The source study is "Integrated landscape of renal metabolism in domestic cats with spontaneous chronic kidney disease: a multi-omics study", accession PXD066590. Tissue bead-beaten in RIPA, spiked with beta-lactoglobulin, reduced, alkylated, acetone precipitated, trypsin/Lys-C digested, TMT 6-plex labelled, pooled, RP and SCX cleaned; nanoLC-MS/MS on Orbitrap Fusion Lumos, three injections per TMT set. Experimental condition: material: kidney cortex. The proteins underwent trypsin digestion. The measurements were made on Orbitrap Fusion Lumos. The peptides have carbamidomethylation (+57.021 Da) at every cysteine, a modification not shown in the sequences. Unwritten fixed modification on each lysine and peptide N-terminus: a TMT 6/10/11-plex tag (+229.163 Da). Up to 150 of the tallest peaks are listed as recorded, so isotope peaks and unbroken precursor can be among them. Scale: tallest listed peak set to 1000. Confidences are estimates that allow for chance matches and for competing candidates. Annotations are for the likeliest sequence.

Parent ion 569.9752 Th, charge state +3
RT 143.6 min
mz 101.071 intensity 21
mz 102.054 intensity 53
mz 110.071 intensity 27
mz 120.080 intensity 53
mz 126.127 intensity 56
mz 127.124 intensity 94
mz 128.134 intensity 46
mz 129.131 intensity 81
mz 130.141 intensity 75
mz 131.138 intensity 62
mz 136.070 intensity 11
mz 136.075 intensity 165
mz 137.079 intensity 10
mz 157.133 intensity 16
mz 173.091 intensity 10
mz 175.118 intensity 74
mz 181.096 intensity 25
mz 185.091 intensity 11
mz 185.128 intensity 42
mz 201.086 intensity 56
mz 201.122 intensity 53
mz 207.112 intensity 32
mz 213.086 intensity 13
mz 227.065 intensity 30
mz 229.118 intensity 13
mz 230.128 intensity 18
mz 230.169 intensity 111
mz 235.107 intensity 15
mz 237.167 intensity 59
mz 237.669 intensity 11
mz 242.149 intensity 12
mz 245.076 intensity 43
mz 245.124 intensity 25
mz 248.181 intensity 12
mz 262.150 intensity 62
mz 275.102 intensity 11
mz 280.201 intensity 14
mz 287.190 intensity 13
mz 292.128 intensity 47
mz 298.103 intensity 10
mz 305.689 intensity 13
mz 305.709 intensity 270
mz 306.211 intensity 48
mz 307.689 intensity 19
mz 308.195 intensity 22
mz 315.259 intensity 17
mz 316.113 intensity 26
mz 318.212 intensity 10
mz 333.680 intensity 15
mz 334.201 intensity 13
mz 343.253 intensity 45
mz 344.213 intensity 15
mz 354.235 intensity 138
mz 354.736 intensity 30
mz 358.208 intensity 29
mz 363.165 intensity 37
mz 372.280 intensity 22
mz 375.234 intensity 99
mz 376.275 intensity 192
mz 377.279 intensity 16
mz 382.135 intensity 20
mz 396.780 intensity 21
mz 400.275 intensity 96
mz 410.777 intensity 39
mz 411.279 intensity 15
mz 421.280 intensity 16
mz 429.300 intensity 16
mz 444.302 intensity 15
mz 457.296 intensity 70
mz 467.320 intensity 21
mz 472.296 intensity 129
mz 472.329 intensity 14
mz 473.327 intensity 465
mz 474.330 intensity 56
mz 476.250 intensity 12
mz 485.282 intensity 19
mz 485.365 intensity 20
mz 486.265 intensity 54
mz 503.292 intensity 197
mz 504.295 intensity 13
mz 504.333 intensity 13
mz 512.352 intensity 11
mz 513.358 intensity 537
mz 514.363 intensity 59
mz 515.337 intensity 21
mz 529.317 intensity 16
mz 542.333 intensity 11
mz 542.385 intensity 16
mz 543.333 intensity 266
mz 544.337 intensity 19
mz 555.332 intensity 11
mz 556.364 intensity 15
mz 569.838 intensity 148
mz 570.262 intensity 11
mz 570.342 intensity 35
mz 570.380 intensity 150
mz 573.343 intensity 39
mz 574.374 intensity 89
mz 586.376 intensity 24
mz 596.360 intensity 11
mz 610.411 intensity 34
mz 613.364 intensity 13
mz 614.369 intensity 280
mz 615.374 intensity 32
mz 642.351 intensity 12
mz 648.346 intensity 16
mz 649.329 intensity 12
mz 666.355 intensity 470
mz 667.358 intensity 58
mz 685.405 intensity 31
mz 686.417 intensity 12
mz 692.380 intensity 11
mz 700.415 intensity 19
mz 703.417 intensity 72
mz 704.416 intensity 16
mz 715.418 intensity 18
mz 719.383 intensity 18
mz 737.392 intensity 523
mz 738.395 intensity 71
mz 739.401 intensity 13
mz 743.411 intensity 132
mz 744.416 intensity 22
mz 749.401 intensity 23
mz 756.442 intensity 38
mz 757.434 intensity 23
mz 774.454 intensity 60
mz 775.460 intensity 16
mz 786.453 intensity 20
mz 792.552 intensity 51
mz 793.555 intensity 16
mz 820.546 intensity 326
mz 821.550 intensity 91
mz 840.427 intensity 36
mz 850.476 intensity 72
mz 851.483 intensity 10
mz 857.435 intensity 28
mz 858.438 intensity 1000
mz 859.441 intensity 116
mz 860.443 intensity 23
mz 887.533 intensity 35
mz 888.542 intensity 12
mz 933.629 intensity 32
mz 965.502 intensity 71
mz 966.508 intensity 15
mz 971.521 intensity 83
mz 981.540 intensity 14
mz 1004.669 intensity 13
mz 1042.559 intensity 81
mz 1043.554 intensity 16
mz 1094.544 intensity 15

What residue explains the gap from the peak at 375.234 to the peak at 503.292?
Spacing 128.058 -> glutamine (Q), residue mass 128.059.

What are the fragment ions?
175.118: y1 +R, 262.150: y2 +S, 375.234: y3 +L, 503.292: y4 +Q, 666.355: y5 +Y, 333.680: y5^2+, 737.392: y6 +A, 850.476: y7 +I, 965.502: y8 +D, 1094.544: y9 +E, 343.253: b1 +L, 472.296: b2 +E, 543.333: b3 +A, 614.369: b4 +A, 743.411: b5 +E, 858.438: b6 +D, 971.521: b7 +I, 1042.559: b8 +A, 245.124: y2-17, 358.208: y3-17, 485.282: y4-18, 486.265: y4-17, 648.346: y5-18, 649.329: y5-17, 719.383: y6-18, 596.360: b4-18, 840.427: b6-18, 315.259: a1, 444.302: a2, 515.337: a3, 586.376: a4, 715.418: a5, 157.133: IA-28 internal, 173.091: EA-28 internal, 185.128: IA internal, 201.086: EA internal, 201.122: LS internal, 207.112: AY-28 internal, 227.065: ED-18 internal, 229.118: DI internal, 235.107: AY internal, 242.149: QL internal, 245.076: ED internal, 292.128: YQ internal, 298.103: AED-18 internal, 316.113: AED internal, 363.165: AYQ internal, 476.250: IAYQ internal, 101.071: Imm-Q, 102.054: Imm-E, 136.075: Imm-Y, 230.169: cleaved tag, 126.127: tag reporter, 127.124: tag reporter, 128.134: tag reporter, 129.131: tag reporter, 130.141: tag reporter, 131.138: tag reporter, 137.079: Imm-Y 13C, 504.295: y4 13C, 544.337: b3 13C, 615.374: b4 13C, 667.358: y5 13C, 738.395: y6 13C, 739.401: y6 13C2, 744.416: b5 13C, 851.483: y7 13C, 859.441: b6 13C, 860.443: b6 13C2, 966.508: y8 13C, 1043.554: b8 13C

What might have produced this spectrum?
1. LEAAEDIAYQLSR (confidence 0.99)
Another precursor seems to contribute: GILPPILAETPK, 3+, precursor 569.70. Ions: 376.275: y1, 400.275: b2, 473.327: y2, 513.358: b3, 574.374: y3, 610.411: b4, 703.417: y4, 774.454: y5, 820.546: b6, 887.533: y6, 933.629: b7, 1004.669: b8